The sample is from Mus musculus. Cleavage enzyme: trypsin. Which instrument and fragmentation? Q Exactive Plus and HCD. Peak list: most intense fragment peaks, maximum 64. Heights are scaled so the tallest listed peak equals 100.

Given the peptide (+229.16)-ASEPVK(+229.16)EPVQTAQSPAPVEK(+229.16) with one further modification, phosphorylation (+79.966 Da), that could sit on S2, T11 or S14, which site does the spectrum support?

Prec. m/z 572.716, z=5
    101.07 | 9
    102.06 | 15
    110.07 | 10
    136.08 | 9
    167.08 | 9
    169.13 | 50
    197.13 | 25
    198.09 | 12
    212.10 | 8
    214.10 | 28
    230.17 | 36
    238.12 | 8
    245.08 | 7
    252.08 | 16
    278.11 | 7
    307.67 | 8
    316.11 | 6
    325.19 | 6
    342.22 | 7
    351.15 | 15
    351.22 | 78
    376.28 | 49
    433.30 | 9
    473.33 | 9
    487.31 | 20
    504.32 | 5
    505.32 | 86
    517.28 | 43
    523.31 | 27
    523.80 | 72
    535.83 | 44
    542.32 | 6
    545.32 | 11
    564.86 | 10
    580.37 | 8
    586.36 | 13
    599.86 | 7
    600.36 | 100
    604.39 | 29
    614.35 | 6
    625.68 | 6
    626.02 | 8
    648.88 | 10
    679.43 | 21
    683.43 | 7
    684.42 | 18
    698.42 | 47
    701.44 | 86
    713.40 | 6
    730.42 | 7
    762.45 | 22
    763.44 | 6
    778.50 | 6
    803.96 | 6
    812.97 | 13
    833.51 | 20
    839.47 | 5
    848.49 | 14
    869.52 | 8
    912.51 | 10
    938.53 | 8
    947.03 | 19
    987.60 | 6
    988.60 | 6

(+229.16)-ASEPVK(+229.16)EPVQTAQS(+79.97)PAPVEK(+229.16), with S14 as the site. Ion evidence (b11 2+ at 812.97, b12 2+ at 848.49 and b13 2+ at 912.51) fits S14, not T11. The evidence from b6 2+ at 535.83, b7 2+ at 600.36 and b9 2+ at 698.42 fits S14 and not S2.

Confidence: secure
Fragment ions: imm Q at 101.07, imm E at 102.06, internal-PV-CO at 169.13, internal-PV at 197.13, cleaved tag at 230.17, internal-PVQ at 325.19, y4-H2O 2+ at 342.22, y4 2+ at 351.22, y1 at 376.28, y2-H2O at 487.31, y2 at 505.32, b3 at 517.28, b6 2+ at 535.83, b7 2+ at 600.36, y3 at 604.39, b8 2+ at 648.88, y4-H2O at 683.43, b9 2+ at 698.42, y4 at 701.44, b5 at 713.40, b10 2+ at 762.45, b11-H2O 2+ at 803.96, b11 2+ at 812.97, b12-H2O 2+ at 839.47, b12 2+ at 848.49, y6 at 869.52, b13 2+ at 912.51, b14-H3PO4 2+ at 947.03